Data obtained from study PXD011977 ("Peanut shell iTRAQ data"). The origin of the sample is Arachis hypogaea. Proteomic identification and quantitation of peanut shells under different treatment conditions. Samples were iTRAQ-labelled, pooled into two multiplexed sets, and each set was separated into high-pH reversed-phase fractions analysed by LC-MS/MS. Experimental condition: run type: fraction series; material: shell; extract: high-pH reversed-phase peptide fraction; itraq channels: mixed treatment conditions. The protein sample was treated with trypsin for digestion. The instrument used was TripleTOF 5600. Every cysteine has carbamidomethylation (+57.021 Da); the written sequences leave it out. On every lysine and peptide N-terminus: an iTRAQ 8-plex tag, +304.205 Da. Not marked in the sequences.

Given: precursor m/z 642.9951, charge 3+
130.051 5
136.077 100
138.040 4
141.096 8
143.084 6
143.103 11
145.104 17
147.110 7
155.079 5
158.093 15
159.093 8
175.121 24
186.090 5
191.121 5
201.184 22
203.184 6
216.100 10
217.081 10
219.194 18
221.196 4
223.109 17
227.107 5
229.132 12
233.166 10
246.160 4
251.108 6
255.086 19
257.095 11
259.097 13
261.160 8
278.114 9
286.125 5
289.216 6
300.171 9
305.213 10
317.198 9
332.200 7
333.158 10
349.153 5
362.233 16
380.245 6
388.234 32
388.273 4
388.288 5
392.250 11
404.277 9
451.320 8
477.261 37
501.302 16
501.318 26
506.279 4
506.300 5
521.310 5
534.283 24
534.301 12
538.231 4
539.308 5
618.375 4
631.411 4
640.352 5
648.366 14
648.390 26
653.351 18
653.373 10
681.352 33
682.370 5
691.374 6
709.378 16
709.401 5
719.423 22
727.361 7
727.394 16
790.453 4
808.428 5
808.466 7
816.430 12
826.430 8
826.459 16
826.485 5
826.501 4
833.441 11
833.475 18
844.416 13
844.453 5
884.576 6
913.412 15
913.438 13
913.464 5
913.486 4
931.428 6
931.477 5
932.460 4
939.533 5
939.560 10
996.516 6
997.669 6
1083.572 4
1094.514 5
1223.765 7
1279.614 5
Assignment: GNGFYSYNAFIAAAR selected as M+1 (confidence 50%) / GNGFYSYDAFIAAAR (confidence 40%)
Another sequence also explains some of the peaks.
Precursor neutral mass: 1925.963 Da (M+1 peak)
Interpreted peaks, assuming the first: 175.121 = y1; 246.160 = y2; 317.198 = y3; 388.234 = y4; 501.318 = y5; 648.390 = y6; 719.423 = y7; 833.475 = y8; 1083.572 = y10; 362.233 = b1; 158.093 = y1-NH3; 229.132 = y2-NH3; 300.171 = y3-NH3; 816.430 = y8-NH3; 913.438 = b6-NH3; 332.200 = internal AFI; 333.158 = internal NAF; 349.153 = internal YNA; 136.077 = imm. Y